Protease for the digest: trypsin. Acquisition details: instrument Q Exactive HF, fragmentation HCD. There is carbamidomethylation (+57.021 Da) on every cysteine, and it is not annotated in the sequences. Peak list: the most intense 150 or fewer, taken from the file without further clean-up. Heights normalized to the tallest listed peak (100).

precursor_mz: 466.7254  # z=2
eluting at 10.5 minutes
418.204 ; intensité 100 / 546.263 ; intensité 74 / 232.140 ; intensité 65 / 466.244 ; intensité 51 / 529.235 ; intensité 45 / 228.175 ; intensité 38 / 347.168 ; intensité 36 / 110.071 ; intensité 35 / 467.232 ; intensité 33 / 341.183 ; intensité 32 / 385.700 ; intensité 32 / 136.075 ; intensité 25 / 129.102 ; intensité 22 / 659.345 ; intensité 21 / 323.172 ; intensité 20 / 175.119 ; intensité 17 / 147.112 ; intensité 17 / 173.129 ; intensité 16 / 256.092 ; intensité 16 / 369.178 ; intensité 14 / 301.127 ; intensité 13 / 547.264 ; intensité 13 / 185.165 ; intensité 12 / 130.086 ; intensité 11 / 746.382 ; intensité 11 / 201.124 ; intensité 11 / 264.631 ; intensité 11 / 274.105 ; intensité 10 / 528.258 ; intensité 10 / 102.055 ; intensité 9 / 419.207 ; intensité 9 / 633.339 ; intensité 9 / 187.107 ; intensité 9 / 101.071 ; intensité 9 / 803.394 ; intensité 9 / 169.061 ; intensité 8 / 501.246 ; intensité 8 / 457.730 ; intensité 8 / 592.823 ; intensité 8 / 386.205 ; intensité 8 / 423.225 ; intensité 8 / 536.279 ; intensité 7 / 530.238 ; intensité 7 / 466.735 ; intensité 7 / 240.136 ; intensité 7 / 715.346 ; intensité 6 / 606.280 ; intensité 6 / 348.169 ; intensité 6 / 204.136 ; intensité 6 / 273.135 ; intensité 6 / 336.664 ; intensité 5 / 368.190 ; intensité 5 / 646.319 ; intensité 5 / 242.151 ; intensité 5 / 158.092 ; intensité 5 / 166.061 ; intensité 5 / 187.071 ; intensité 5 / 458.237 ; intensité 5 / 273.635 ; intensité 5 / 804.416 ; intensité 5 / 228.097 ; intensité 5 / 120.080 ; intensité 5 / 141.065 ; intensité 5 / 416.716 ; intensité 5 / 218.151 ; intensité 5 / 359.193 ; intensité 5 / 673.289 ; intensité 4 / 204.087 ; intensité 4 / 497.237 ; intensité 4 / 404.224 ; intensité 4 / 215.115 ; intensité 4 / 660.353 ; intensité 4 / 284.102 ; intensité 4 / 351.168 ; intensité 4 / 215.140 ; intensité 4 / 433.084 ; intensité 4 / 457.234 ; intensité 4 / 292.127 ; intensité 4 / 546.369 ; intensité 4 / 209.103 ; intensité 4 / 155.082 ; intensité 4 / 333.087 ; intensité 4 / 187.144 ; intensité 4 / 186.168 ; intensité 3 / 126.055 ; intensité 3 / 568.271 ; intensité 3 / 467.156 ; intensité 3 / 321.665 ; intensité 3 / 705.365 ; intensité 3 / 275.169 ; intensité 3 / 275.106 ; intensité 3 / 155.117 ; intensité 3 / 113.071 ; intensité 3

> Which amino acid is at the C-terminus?
Residue: arginine (R).

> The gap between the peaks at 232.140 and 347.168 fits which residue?
The interval measures 115.028 and matches asparagine (N) with deamidation, residue mass 115.027.

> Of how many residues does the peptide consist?
Residue count: 9.

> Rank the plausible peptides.
  EGSLQAN(+0.98)GR (near certain)

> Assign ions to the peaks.
101.071 [imm. Q], 102.055 [a1], 158.092 [y1-17], 169.061 [b2-18], 173.129 [int(SL-28)], 175.119 [y1], 187.071 [b2], 201.124 [int(SL)], 215.115 [y2-17], 232.140 [y2], 242.151 [int(LQ)], 256.092 [b3-18], 274.105 [b3], 275.106 [b3 13C], 321.665 [y6-17^2], 347.168 [y3], 348.169 [y3 13C], 369.178 [b4-18], 386.205 [int(GSLQ)], 418.204 [y4], 419.207 [y4 13C], 497.237 [b5-18], 529.235 [y5-17], 530.238 [y5-17 13C], 546.263 [y5], 547.264 [y5 13C], 568.271 [b6-18], 659.345 [y6], 660.353 [y6 13C], 746.382 [y7], 803.394 [y8]